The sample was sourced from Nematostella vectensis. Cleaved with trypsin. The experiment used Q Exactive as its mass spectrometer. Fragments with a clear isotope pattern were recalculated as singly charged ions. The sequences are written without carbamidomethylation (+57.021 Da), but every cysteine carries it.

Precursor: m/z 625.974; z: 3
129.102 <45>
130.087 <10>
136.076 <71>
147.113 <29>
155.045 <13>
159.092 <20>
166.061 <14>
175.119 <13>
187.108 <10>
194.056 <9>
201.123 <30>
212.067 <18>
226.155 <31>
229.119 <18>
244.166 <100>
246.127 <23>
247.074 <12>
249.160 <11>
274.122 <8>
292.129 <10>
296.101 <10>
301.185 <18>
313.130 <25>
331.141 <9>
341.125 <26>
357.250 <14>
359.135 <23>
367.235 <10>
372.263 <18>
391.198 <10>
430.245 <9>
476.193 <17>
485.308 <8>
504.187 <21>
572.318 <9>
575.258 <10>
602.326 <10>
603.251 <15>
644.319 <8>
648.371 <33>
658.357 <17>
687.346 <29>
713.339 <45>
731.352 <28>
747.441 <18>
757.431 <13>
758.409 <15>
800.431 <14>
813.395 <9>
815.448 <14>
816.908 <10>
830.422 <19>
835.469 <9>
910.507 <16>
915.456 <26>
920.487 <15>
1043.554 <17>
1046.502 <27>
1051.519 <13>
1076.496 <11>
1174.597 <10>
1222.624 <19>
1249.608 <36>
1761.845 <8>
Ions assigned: {"147.11": "y(1) +K", "244.17": "y(2) +P", "430.25": "y(3) +W", "572.32": "y(5) +AA", "687.35": "y(6) +D", "800.43": "y(7) +I", "915.46": "y(8) +D", "1046.50": "y(9) +M", "644.32": "b(5)", "731.35": "b(6) +S", "830.42": "b(7) +V", "1076.50": "b(9) +MD", "129.10": "y(1)-H2O", "130.09": "y(1)-NH3", "226.16": "y(2)-H2O", "713.34": "b(6)-H2O", "813.40": "b(7)-NH3", "159.09": "imm W"}
Top candidate: KCLQNSVMDIDAAWPK (confident, 99%)
PTMs: only the fixed ones
Theoretical neutral mass: 1874.9019 Da
Share of listed intensity explained: 38%
Bond coverage: 10 of 15
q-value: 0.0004
Protein match: Uncharacterized protein (NEMVEDRAFT_v1g247512, A7SUN8)
Order not shown by the fragments: K1-N5